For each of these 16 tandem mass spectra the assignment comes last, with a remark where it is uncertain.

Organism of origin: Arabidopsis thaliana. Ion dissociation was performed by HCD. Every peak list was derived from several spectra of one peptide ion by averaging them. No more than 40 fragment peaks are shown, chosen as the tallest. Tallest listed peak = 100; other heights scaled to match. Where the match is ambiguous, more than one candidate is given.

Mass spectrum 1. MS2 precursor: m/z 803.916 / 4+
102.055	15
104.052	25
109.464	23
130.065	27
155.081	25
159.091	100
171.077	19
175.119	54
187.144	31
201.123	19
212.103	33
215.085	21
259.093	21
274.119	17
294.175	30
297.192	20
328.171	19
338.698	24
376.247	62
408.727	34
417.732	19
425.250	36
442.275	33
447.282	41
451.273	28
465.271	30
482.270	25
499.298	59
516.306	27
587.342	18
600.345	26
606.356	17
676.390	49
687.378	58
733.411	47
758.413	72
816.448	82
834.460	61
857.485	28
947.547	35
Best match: (itraq8)-AASAAGTIMTLSSWATSSVEEVASTGPGIR (90%)
Assignments:
102.055 imm(E)
104.052 imm(M)
155.081 GP internal
159.091 imm(W)
175.119 y1
201.123 LS internal
212.103 GPG internal
259.093 EE internal
274.119 SW internal
376.247 b1
425.250 y4-NH3
442.275 y4
447.282 b2
482.270 y5-NH3
499.298 y5
516.306 b3-H2O
587.342 b4-H2O
600.345 y6
676.390 b5
687.378 y7
733.411 b6
758.413 y8
816.448 b7-H2O
834.460 b7
857.485 y9
947.547 b8

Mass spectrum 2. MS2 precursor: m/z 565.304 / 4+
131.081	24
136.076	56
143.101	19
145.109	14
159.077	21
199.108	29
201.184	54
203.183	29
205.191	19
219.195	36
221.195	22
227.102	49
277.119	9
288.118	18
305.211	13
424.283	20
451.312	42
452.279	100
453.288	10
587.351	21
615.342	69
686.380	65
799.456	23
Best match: (itraq8)-FYAISAEFPEFSNK(itraq8) (90%)
Assignments:
131.081 SA-CO internal
136.076 imm(Y)
159.077 SA internal
199.108 PE-CO internal
227.102 PE internal
277.119 EF internal
288.118 SAE internal
305.211 intact tag
424.283 a1
451.312 y1
452.279 b1
453.288 b1 13C
587.351 a2
615.342 b2
686.380 b3
799.456 b4

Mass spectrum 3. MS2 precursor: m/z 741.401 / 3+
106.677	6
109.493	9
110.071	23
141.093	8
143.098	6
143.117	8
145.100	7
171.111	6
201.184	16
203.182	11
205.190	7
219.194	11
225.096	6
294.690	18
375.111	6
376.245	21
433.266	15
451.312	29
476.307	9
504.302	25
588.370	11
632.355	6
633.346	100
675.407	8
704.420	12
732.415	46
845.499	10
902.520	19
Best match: (itraq8)-AGAEVIGISGDDSASHK(itraq8) (99%)
Assignments:
110.071 imm(H)
143.117 IG-CO internal
171.111 IG internal
225.096 SH internal
294.690 y2^2
375.111 SGDD internal
376.245 b1
433.266 b2
451.312 y1
476.307 a3
504.302 b3
588.370 y2
633.346 b4
675.407 y3
704.420 a5
732.415 b5
845.499 b6
902.520 b7

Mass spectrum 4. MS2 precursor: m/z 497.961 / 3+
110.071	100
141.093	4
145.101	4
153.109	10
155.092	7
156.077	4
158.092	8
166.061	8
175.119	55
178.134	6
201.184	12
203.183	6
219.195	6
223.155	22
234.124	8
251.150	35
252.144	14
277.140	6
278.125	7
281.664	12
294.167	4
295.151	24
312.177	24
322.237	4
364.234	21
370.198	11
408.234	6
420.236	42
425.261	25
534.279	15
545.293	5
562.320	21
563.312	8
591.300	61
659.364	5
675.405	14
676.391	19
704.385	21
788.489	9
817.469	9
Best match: (itraq8)-DNGLLLHIHR (99%)
Assignments:
110.071 imm(H)
158.092 y1-NH3
175.119 y1
223.155 LH-CO internal
251.150 LH internal
281.664 y4^2
294.167 y2-H2O
295.151 y2-NH3
312.177 y2
364.234 LLH internal
408.234 y3-NH3
420.236 b1
425.261 y3
534.279 b2
545.293 y4-NH3
562.320 y4
563.312 a3
591.300 b3
675.405 y5
676.391 a4
704.385 b4
788.489 y6
817.469 b5

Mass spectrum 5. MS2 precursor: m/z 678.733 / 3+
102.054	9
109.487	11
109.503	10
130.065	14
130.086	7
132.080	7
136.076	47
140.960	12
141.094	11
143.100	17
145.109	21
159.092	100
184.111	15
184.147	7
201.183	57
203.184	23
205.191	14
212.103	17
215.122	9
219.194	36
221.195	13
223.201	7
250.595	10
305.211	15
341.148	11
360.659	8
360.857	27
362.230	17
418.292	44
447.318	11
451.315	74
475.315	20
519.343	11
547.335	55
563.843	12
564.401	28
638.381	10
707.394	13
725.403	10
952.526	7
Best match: (itraq8)-GIYSLNNYLQIK(itraq8) (99%)
Assignments:
136.076 imm(Y)
305.211 intact tag
362.230 b1
447.318 a2
451.315 y1
475.315 b2
564.401 y2
638.381 b3
707.394 b4-H2O
725.403 b4
952.526 b6

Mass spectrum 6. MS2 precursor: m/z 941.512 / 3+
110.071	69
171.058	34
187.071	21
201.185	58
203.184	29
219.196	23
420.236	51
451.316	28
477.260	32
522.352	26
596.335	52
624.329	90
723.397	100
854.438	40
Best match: (itraq8)-DGFVMGEGAGVLLLEELEHAK(itraq8) (90%)
Assignments:
110.071 imm(H)
187.071 GE internal
420.236 b1
451.316 y1
477.260 b2
522.352 y2
596.335 a3
624.329 b3
723.397 b4
854.438 b5

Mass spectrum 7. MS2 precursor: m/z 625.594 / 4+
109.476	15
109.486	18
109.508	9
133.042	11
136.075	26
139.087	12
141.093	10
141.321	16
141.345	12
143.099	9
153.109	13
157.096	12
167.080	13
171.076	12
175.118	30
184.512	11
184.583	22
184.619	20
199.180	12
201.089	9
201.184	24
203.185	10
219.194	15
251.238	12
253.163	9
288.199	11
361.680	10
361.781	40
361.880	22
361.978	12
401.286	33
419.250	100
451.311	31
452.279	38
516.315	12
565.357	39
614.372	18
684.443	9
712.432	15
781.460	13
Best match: (itraq8)-NPSADMLLRPDELNLDLIR (90%)
Assignments:
175.118 y1
288.199 y2
401.286 y3
419.250 b1
516.315 b2
781.460 y13-H2O^2

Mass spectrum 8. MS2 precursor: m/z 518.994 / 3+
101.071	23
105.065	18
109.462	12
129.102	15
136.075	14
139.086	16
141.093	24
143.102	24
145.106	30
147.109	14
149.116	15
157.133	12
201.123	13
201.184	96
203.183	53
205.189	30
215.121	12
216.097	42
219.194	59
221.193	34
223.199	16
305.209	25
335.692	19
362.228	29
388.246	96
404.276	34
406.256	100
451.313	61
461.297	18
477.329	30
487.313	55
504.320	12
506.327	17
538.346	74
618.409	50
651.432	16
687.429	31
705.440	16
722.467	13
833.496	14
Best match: (itraq8)-TVISQALSK(itraq8) (99%)
Assignments:
101.071 imm(Q)
305.209 intact tag
406.256 b1
451.313 y1
477.329 a2
487.313 b2-H2O
538.346 y2
618.409 b3
651.432 y3
687.429 b4-H2O
705.440 b4
722.467 y4
833.496 b5

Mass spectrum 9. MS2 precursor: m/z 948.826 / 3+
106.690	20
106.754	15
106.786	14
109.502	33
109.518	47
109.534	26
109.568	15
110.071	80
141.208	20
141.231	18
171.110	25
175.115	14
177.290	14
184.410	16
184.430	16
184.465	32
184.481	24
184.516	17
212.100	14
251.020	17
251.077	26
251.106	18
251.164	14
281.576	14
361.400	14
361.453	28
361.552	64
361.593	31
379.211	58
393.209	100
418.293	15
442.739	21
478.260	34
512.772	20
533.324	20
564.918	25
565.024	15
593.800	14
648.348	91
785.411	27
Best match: (itraq8)-IDDHVAC(cam)AVAGIMSDANILINTAR (90%)
Assignments:
110.071 imm(H)
175.115 y1
393.209 b4^2
418.293 b1
442.739 b5^2
478.260 b6^2
533.324 b2
593.800 b8^2
648.348 b3
785.411 b4

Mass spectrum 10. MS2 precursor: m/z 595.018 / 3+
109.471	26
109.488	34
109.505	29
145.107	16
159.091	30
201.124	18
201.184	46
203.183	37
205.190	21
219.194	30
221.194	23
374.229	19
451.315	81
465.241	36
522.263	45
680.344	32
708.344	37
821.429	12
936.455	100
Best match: (itraq8)-C(cam)GWLDIVALK(itraq8) (99%)
Assignments:
159.091 imm(W)
451.315 y1
465.241 b1
522.263 b2
680.344 a3
708.344 b3
821.429 b4
936.455 b5

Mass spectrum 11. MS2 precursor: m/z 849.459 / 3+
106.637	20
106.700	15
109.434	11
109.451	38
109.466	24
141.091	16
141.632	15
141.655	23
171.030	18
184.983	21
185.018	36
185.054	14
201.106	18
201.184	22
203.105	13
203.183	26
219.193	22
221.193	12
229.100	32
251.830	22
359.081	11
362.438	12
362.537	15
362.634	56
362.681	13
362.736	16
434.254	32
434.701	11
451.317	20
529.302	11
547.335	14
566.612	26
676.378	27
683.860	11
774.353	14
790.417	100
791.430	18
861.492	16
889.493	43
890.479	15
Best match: (itraq8)-ELENVPMVTTESGLQYK(itraq8) (90%)
Assignments:
434.254 b1
451.317 y1
547.335 b2
676.378 b3
790.417 b4
791.430 b4 13C
861.492 a5
889.493 b5

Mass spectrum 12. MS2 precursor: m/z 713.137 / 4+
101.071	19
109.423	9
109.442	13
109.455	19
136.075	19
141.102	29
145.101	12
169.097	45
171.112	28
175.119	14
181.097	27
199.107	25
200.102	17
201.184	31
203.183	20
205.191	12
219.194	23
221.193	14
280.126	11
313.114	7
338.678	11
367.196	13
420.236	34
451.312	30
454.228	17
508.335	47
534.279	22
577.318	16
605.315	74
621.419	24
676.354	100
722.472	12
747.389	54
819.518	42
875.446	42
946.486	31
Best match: (itraq8)-DGGAAAQAPTPAIGDSAQFPTLGK(itraq8) (99%)
Assignments:
101.071 imm(Q)
141.102 AP-CO internal
169.097 AP internal
171.112 IG internal
181.097 PT-H2O internal
199.107 PT internal
200.102 AQ internal
367.196 APTP internal
420.236 b1
451.312 y1
454.228 PAIGD internal
508.335 y2
534.279 b3
577.318 a4
605.315 b4
621.419 y3
676.354 b5
722.472 y4
747.389 b6
819.518 y5
875.446 b7
946.486 b8

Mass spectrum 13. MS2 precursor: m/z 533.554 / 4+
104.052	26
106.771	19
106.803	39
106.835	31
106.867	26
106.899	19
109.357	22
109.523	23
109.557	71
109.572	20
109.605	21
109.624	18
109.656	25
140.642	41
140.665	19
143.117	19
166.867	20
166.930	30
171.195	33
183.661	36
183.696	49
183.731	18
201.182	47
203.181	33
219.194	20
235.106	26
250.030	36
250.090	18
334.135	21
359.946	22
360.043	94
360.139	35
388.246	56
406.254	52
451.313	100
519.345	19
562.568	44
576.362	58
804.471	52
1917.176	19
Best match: (itraq8)-TIGLDFEGMIADIK(itraq8) (90%)
Assignments:
104.052 imm(M)
334.135 FEG internal
406.254 b1
451.313 y1
519.345 b2
576.362 b3
804.471 b5

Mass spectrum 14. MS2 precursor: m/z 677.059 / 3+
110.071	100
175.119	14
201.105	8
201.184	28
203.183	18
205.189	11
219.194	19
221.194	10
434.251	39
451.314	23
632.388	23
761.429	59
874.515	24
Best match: (itraq8)-EVVELPMLHPEK(itraq8) (90%)
Assignments:
110.071 imm(H)
434.251 b1
451.314 y1
632.388 b3
761.429 b4
874.515 b5

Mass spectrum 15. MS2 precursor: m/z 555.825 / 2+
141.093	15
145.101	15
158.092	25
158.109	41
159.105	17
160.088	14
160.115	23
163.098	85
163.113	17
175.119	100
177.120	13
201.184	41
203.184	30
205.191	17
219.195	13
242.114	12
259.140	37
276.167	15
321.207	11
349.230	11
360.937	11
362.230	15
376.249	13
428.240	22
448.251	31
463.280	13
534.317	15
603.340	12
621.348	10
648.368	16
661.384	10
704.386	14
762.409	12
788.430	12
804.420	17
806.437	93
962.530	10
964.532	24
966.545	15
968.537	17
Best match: (itraq8)-GTASTLTR (99%)
Assignments:
158.092 y1-NH3
175.119 y1
259.140 y2-NH3
276.167 y2
362.230 b1
463.280 b2
534.317 b3
603.340 b4-H2O
621.348 b4
648.368 y6
704.386 b5-H2O

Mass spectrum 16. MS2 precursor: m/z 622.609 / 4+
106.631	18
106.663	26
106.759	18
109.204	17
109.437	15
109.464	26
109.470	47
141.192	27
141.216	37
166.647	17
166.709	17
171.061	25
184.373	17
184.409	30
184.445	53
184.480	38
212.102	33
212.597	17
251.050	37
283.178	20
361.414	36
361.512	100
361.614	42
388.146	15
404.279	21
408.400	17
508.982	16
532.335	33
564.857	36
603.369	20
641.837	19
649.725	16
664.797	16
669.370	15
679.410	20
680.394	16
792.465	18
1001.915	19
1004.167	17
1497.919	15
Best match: (itraq8)-VAGFITPVPGGVGPMTVAMLLR (60%)
Assignments:
404.279 b1
532.335 b3
603.369 y5
679.410 b4
792.465 b5